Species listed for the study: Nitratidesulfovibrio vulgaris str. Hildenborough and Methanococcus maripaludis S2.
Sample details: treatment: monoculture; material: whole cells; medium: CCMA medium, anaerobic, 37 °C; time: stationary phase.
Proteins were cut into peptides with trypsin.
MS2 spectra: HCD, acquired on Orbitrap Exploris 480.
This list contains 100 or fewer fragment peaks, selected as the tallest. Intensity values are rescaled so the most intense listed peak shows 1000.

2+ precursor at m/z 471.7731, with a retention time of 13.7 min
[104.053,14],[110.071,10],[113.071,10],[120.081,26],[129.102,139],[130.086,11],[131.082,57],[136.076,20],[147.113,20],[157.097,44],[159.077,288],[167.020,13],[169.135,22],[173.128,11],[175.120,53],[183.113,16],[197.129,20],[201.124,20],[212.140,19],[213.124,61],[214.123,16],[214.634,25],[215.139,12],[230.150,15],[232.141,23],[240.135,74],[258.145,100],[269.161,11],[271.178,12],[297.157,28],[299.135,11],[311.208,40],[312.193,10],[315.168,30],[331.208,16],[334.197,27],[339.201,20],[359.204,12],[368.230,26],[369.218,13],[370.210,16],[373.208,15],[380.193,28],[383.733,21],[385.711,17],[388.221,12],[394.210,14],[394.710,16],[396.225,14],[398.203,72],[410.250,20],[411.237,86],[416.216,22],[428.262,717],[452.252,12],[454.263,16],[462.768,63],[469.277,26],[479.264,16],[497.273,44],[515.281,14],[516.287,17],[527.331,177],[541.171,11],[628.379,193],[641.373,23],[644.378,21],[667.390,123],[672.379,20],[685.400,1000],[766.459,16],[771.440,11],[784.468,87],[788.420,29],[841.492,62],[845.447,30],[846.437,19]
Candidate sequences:
1) TGVGTVPVGR, 99%
PTMs: none
Formula: C40H71N13O13
Mass error: +2.4 ppm
Bonds covered: 9 of 9
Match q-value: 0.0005
Species: Methanococcus maripaludis
Precursor neutral mass: 941.532 Da
Interpreted peaks: {"685.400": "y7", "428.262": "y4", "159.077": "b2", "628.379": "y6", "527.331": "y5", "129.102": "internal GV-CO", "667.390": "y7-H2O", "258.145": "b3", "784.468": "y8", "411.237": "y4-NH3", "240.135": "b3-H2O", "398.203": "b5-H2O", "462.768": "prec-H2O^2", "841.492": "y9", "131.082": "a2", "175.120": "y1", "497.273": "b6-H2O", "157.097": "internal GV", "315.168": "b4", "297.157": "b4-H2O", "334.197": "y7-H2O^2", "232.141": "y2", "169.135": "internal VP-CO", "416.216": "b5", "383.733": "y8-H2O^2", "410.250": "y4-H2O", "201.124": "internal TV", "197.129": "internal VP", "183.113": "internal TV-H2O", "766.459": "y8-H2O", "331.208": "y3", "230.150": "a3", "515.281": "b6", "388.221": "a5", "173.128": "internal TV-CO"}